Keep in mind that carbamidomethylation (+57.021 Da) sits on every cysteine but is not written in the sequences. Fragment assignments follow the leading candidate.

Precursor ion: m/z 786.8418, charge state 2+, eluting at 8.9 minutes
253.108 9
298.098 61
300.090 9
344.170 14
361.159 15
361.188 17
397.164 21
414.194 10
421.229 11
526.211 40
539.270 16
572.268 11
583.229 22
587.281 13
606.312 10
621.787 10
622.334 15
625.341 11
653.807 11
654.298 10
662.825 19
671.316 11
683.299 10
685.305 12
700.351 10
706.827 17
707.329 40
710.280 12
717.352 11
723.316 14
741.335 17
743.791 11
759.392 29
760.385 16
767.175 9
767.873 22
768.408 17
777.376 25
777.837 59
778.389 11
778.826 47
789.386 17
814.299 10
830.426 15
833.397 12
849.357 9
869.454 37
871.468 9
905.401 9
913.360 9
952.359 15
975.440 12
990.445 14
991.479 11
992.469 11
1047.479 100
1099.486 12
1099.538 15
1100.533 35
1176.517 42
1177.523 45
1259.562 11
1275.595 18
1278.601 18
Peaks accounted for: 622.334 (y5); 759.392 (y6 +H); 830.426 (y7 +A); 990.445 (y8 +C); 1047.479 (y9 +G); 1176.517 (y10 +E); 1275.595 (y11 +V); 706.827 (y12^2 +H); 298.098 (b2 +CH); 397.164 (b3 +V); 526.211 (b4 +E); 583.229 (b5 +G); 814.299 (b7 +CA); 777.837 (precursor-H2O^2); 1177.523 (y10 isotope)
Interpretation: CHVEGCAHNYVAR (confidence 0.99)
Mass error: -2.0 ppm | Share of listed intensity explained: 41% | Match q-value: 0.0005

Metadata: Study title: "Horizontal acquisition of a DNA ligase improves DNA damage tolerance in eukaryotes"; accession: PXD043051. Origin (species): Adineta vaga. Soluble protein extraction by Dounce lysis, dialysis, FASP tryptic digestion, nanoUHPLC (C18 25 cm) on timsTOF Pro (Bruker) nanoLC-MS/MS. The sample: material: whole animal soluble protein extract. Digestion: trypsin. Instrument: timsTOF Pro.